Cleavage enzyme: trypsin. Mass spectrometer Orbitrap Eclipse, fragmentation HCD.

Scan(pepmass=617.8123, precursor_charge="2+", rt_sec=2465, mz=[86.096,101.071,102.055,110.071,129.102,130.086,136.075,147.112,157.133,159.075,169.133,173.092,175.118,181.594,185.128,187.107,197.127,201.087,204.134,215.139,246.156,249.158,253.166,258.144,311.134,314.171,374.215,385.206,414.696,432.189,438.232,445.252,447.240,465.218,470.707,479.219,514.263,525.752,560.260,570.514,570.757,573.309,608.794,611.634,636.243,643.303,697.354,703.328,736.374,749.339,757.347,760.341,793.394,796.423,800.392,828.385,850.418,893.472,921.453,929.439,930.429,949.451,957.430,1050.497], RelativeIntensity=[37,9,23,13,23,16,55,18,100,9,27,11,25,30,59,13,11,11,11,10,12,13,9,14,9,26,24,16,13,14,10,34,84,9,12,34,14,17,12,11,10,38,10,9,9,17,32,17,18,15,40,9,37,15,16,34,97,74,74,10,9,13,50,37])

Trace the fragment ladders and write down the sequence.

The precursor is at m/z 617.8123, its charge is 2+, and its neutral mass is 1233.610 Da.

Starting from water plus a proton (19.018), the y series reads from the C-terminus:
y1 175.118: +156.100 = R
y2 246.156: +71.038 = A
y 374.215: +128.059 = possibly Q, or A + G
y 445.252: +71.037 = A
y 573.309: +128.057 = Q
y 736.374: +163.065 = Y
y 793.394: +57.020 = G
y 850.418: +57.024 = G
y 921.453: +71.035 = A
y 1050.497: +129.044 = E
Mass difference, last y ion to MH+: 184.12 = possibly A + L/I

b fragments, read from the N-terminus, starting with one proton (1.007):
b2 185.128: +184.121 = possibly A + L/I
b3 314.171: +129.043 = E
b4 385.206: +71.035 = A

What the steps support is {184.121}EAGGYQA{128.059}AR; they leave the rest open.

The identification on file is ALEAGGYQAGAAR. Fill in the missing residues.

AL accounts for the 184.121 gap (calc. 184.121).
GA accounts for the 128.059 gap (calc. 128.059).
Whole peptide: calculated 1233.610 Da, measured 1233.610.

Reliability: 0.99
Peak assignments: 86.096 imm L/I, 101.071 imm Q, 102.055 imm E, 136.075 imm Y, 157.133 a2, 173.092 internal EA-CO, 175.118 y1, 185.128 b2, 201.087 internal EA, 246.156 y2, 314.171 b3, 374.215 y4, 385.206 b4, 445.252 y5, 525.752 y11++, 573.309 y6, 736.374 y7, 793.394 y8, 850.418 y9, 921.453 y10, 1050.497 y11